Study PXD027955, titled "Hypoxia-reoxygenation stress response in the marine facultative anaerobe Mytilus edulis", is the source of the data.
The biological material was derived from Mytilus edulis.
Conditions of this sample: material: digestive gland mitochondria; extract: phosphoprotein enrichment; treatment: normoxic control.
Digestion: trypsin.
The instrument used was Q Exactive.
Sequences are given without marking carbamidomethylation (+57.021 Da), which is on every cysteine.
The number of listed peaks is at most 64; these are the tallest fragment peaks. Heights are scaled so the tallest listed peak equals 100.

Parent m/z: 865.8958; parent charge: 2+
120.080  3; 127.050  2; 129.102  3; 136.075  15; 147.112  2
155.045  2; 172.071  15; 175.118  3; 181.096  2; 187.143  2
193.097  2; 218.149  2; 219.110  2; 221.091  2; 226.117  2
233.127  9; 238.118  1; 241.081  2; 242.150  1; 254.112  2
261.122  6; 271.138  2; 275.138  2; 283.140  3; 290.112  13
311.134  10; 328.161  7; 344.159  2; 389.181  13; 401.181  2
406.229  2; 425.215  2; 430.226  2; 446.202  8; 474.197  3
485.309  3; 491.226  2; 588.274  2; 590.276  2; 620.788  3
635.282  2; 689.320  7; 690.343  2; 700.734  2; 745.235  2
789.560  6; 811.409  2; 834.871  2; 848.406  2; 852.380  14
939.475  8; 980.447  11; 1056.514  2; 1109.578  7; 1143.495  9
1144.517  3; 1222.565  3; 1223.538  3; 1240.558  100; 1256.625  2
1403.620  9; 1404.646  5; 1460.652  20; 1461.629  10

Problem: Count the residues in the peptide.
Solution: Length: 14 residues.

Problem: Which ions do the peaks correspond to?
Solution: 175.12 (y1 +R); 425.22 (y3 +SY); 689.32 (y5 +TY); 852.38 (y6 +Y); 980.45 (y7 +Q); 1240.56 (y9 +PY); 620.79 (y9²⁺); 1403.62 (y10 +Y); 1460.65 (y11 +G); 172.07 (b2 +GN); 271.14 (b3 +V); 328.16 (b4 +G); 491.23 (b5 +Y); 588.27 (b6 +P); 1143.50 (b10); 1222.57 (y9-H2O); 1223.54 (y9-NH3); 155.05 (b2-NH3); 254.11 (b3-NH3); 311.13 (b4-NH3); 474.20 (b5-NH3); 193.10 (GY-CO internal); 221.09 (GY internal); 233.13 (YP-CO internal); 261.12 (YP internal); 389.18 (PYQ internal); 136.08 (imm. Y)

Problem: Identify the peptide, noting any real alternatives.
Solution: GNVGYPYQYTYSYR (99%)

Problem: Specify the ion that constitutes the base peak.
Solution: The peak at m/z 1240.558 is the ion y9, which here means the last 9 residues (PYQYTYSYR), charge 1+.

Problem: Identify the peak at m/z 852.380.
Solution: m/z 852.380 corresponds to y6, i.e. the last 6 residues (YTYSYR), charge 1+.

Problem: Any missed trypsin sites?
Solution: The peptide contains none.